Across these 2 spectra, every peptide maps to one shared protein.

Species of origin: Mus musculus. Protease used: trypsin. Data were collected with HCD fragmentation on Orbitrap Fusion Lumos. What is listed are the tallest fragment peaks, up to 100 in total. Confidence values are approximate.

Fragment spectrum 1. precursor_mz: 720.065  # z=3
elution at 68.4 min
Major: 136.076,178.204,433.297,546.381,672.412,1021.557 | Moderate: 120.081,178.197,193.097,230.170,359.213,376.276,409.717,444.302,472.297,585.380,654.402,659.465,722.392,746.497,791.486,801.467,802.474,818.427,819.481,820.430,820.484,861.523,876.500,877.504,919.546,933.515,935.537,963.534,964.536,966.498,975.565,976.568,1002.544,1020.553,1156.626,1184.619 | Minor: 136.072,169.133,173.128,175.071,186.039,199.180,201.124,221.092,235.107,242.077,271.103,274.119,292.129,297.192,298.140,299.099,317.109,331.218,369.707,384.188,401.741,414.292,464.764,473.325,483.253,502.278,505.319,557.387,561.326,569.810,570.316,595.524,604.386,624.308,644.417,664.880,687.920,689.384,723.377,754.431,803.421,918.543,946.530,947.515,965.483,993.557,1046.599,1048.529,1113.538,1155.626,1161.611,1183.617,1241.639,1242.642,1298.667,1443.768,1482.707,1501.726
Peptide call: (+229.16)-EIISFGSGYGGN(+0.98)SLLGK(+229.16) 99%
Fragment annotation:
immonium F	120.08
immonium Y	136.08
internal-IS-28	173.13
internal-GY-28	193.10
internal-IS	201.12
internal-GY	221.09
intact tag	230.17
internal-SF	235.11
internal-SFG-18	274.12
internal-SFG	292.13
internal-GGN(+0.98)S	317.11
a1	331.22
b1	359.21
y1	376.28
y2	433.30
a2	444.30
b2	472.30
y3	546.38
a3	557.39
b3	585.38
a4	644.42
b4-18	654.40
y4	659.47
b4	672.41
y5	746.50
a5	791.49
b5-18	801.47
b5	819.48
y6	861.52
b6	876.50
y7	918.54
a7	935.54
b7	963.53
y8	975.57
b8-18	1002.54
b8	1020.55
a9	1155.63
b9	1183.62

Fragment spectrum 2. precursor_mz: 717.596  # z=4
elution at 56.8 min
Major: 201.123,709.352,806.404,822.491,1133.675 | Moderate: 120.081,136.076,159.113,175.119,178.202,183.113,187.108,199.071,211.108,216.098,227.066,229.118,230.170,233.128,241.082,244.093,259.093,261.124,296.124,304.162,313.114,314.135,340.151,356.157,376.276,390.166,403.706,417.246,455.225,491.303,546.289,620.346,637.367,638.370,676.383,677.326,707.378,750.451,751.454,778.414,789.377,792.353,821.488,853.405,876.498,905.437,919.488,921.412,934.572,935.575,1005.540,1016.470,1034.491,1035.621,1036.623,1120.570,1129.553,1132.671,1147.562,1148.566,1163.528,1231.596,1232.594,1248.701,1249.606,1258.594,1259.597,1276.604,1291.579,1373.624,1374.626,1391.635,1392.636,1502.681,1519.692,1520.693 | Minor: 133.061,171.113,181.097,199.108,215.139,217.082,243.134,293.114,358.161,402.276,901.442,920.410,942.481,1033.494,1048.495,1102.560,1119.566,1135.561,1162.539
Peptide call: EVEEIDRYLEDQVNTDLPYEIER 99%
Fragment annotation:
immonium Y	136.08
y1	175.12
a2	201.12
b2-18	211.11
b2	229.12
y2	304.16
b3-18	340.15
b3	358.16
internal-PYE	390.17
y6^2+	403.71
y3	417.25
y4	546.29
y5	709.35
y6-17	789.38
y6	806.40
b7-18	853.41
y7	919.49
b8-18	1016.47
a9	1119.57
a9 M+1	1120.57
b9-18	1129.55
y9	1135.56
b9	1147.56
b9 M+1	1148.57
y10-18	1231.60
y10-18 M+1	1232.59
y10	1249.61
b10-18	1258.59
b10-18 M+1	1259.60
b10	1276.60
b11-18	1373.62
b11-18 M+1	1374.63
b11	1391.64
b11 M+1	1392.64
b12	1519.69
b12 M+1	1520.69

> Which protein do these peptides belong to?
Phosphoenolpyruvate carboxykinase, cytosolic [GTP] (Pck1, Q9Z2V4).

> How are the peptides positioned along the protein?
EIISFGSGYGGNSLLGK (227-243), EVEEIDRYLEDQVNTDLPYEIER (588-610).

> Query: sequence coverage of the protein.
6% of the protein: 40 of 622 residues.